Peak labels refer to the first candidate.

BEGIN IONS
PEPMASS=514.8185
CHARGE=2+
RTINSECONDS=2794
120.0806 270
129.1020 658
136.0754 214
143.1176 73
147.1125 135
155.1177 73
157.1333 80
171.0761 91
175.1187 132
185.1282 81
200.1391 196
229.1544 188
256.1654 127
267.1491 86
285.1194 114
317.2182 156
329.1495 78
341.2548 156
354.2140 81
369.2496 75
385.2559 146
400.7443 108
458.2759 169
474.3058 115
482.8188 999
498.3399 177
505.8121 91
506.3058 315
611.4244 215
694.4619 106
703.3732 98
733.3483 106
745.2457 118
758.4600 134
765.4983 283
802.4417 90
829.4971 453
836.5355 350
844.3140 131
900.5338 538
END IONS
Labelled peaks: 229.1544 -> y2 | 385.2559 -> y3 | 498.3399 -> y4 | 611.4244 -> y5 | 758.4600 -> y6 | 829.4971 -> y7 | 900.5338 -> y8 | 200.1391 -> b2 | 400.7443 -> b7 2+ | 694.4619 -> y6-CH4SO | 765.4983 -> y7-CH4SO | 836.5355 -> y8-CH4SO | 354.2140 -> b4-CH4SO | 482.8188 -> p-CH4SO 2+ | 505.8121 -> p-H2O 2+ | 506.3058 -> p-NH3 2+
Candidate: KAAM(+15.99)LIRPL
Assignment confidence: 99%
Molecular formula: C46H85N13O11S; Organism: Homo sapiens; Observed mass: 1027.622 Da; Residues the ladder does not order: P8-L9

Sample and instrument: The sample was sourced from Homo sapiens. For digestion, trypsin was used. Instrument and fragmentation method: Orbitrap Fusion Lumos, HCD.